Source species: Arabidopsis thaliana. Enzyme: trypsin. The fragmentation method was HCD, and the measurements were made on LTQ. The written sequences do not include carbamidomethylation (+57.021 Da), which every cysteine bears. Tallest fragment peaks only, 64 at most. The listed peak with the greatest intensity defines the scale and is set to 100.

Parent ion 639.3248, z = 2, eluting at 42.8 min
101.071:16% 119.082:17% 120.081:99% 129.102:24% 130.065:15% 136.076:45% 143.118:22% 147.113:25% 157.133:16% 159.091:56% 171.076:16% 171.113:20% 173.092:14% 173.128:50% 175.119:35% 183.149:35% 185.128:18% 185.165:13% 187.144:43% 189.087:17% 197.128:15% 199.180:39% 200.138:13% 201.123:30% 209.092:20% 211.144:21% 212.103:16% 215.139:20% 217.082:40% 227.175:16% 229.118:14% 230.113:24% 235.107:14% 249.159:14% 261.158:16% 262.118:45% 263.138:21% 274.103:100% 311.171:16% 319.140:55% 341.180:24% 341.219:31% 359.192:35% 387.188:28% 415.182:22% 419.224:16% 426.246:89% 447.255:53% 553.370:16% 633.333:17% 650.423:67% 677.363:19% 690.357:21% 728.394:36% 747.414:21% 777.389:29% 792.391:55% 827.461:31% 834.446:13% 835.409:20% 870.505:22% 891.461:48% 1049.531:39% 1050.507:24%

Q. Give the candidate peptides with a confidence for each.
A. TDGLVDLEM(+15.99)LR
How sure: firm, 99%

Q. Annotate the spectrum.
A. 175.12 [y1] | 189.09 [a2] | 217.08 [b2] | 274.10 [b3] | 359.19 [a4] | 387.19 [b4] | 677.36 [y5] | 728.39 [y6-CH4SO] | 792.39 [y6] | 827.46 [y7-CH4SO] | 891.46 [y7]

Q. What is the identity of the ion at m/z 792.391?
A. m/z: 792.391 | Ion: y6 | Description: the last 6 residues (DLEMLR), charge 1+

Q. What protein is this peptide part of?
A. Cysteine desulfurase, mitochondrial (NIFS1, O49543), residues 176 to 186; it is shared, with other genes numbering 2.

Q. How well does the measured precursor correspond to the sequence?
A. The m/z should be 639.3239 in theory, so the error is +1.4 ppm.

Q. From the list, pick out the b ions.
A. b2, b3 and b4.